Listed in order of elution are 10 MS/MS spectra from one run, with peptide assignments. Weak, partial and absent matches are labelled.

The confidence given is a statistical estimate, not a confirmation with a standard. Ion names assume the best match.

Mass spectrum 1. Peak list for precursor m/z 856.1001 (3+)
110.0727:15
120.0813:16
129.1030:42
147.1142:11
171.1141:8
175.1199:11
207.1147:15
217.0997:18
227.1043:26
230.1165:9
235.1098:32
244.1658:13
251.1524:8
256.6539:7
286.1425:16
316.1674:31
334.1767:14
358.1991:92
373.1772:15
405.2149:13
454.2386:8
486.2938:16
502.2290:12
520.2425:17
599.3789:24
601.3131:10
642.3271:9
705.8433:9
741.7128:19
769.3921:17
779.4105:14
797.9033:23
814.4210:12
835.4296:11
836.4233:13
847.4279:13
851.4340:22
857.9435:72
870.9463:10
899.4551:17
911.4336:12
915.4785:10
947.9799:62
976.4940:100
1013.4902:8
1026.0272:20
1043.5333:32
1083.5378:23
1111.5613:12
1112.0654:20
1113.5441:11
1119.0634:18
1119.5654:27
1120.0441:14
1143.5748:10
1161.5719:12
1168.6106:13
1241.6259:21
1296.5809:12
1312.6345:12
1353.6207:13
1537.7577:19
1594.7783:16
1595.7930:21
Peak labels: no ion series assigned
Shortlist: none found

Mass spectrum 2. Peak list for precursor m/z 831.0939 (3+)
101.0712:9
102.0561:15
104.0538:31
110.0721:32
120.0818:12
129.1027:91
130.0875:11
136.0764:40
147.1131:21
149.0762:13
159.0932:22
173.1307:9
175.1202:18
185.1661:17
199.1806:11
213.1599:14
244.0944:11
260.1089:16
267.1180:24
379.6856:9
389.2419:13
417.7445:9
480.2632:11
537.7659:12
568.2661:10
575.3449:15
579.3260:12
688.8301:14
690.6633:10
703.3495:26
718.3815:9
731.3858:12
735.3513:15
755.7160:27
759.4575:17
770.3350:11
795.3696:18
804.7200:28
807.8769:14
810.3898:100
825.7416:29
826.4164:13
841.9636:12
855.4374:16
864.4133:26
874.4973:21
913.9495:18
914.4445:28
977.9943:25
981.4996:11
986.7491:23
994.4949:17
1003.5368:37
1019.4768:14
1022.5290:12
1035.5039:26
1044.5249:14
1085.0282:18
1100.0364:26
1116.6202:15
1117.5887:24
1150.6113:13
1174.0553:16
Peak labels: no ion series assigned
Shortlist: no reliable match
A peptide near this m/z would explain some peaks: KMENTVKQDSGASLEDALSVLEK, charge 3, m/z 831.43; its peaks: y1 147.11, y3 389.24, b6 703.35, y7 759.46, y9 1003.54, y10 1116.62

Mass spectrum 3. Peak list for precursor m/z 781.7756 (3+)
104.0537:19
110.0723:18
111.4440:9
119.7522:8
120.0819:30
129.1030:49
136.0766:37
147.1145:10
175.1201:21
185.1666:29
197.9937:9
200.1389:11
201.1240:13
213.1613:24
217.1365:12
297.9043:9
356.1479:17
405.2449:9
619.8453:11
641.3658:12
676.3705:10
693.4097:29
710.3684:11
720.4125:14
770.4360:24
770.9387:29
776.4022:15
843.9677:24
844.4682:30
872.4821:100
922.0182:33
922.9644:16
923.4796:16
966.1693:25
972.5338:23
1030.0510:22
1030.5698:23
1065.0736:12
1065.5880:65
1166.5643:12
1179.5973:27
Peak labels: no ion series assigned
Shortlist: none found

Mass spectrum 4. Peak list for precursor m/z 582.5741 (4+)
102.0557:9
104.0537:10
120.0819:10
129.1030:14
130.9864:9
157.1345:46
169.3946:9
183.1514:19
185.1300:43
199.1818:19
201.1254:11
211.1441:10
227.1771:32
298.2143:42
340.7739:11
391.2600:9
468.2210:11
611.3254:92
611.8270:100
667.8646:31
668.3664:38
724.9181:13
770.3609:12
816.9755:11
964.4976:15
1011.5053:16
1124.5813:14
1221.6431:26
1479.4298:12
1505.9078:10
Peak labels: no ion series assigned
Shortlist: unassigned
A peptide near this m/z would explain some peaks: LALLLPLLQGHDWQK, charge 3, m/z 582.35; its peaks: b2 185.13, b3 298.21, y6 770.36, y8 1011.51, y9 1124.58, y10 1221.64

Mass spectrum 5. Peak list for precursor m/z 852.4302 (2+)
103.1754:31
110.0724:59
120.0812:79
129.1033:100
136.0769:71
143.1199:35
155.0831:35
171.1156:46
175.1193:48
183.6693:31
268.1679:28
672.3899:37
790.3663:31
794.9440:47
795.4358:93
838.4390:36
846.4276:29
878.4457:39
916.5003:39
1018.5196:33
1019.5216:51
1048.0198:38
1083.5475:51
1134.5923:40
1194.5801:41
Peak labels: no ion series assigned
Shortlist: no peptide assigned

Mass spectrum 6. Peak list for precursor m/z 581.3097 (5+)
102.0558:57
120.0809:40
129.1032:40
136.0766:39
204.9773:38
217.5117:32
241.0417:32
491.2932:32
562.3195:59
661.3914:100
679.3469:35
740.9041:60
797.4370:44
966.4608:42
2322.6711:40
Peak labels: no ion series assigned
Shortlist: no reliable match

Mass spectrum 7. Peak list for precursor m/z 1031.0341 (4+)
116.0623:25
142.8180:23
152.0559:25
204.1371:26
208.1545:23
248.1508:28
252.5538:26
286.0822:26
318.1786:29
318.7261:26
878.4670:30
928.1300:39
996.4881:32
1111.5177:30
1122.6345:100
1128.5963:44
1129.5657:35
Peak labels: no ion series assigned
Shortlist: none found

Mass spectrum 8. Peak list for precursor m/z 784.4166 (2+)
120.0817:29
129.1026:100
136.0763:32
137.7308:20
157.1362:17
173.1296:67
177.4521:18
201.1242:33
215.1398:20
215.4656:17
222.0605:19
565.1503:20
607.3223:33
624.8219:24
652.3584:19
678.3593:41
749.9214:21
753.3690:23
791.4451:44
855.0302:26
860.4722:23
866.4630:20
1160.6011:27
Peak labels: [(866.46, "y8"), (201.12, "b2"), (129.10, "y1-18"), (791.45, "y7-18"), (173.13, "a2"), (136.08, "imm. Y")]
Shortlist:
  ISLATSEGELYVTGK: about even, 60%

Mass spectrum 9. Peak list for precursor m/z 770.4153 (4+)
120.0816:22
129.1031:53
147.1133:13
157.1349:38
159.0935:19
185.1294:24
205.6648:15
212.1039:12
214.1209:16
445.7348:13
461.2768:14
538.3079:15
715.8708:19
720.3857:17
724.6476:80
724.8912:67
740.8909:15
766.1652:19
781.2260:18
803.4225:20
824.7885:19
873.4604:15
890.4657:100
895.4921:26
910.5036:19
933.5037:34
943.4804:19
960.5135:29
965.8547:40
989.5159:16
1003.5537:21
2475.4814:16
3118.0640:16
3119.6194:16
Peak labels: no ion series assigned
Shortlist: unidentified

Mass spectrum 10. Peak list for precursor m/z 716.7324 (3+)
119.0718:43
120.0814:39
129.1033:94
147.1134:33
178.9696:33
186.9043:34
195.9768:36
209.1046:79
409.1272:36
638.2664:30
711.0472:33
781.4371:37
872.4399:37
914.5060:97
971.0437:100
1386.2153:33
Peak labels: no ion series assigned
Shortlist: no peptide assigned

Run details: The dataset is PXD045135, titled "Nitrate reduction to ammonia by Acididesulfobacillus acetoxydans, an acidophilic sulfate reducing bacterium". The sample was obtained from Acididesulfobacillus acetoxydans. Acididesulfobacillus acetoxydans, an acidophilic sulfate reducer, was grown with nitrate or sulfate as electron acceptor to find enzymes of dissimilatory nitrate reduction to ammonium. Comparative proteomics of four biological replicates per condition was performed. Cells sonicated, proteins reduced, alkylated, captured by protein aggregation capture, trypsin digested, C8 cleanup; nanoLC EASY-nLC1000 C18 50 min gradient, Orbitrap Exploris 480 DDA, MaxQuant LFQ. Digestion of the proteins employed trypsin. Instrument used: Orbitrap Exploris 480. Fragmentation used: HCD.